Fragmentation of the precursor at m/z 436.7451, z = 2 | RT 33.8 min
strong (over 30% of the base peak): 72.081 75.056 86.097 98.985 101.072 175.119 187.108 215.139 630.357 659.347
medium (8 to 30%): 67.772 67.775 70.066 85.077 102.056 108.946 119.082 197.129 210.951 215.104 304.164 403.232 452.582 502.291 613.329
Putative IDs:
1) LEQVVER (90%)
Modified residues: none | Monoisotopic mass: 871.4763 Da | Error: -0.8 ppm | Share of listed intensity explained: 49% | Measured neutral mass: 871.476 Da | Order not fixed by the main ion series: L1-E2
Annotation: 175.119 is y(1) +R, 304.164 is y(2) +E, 403.232 is y(3) +V, 502.291 is y(4) +V, 630.357 is y(5) +Q, 613.329 is y(5)-NH3, 215.139 is a(2), 72.081 is immonium V, 86.097 is immonium L/I, 101.072 is immonium Q, 102.056 is immonium E

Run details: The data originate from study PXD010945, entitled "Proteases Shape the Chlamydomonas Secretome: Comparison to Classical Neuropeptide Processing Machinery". The origin of the sample is Chlamydomonas reinhardtii. Experimental condition: material: soluble secretome of mating gametes; extract: SDS-PAGE gel slice, tryptic digest. Protease for the digest: trypsin. Run on Orbitrap Fusion.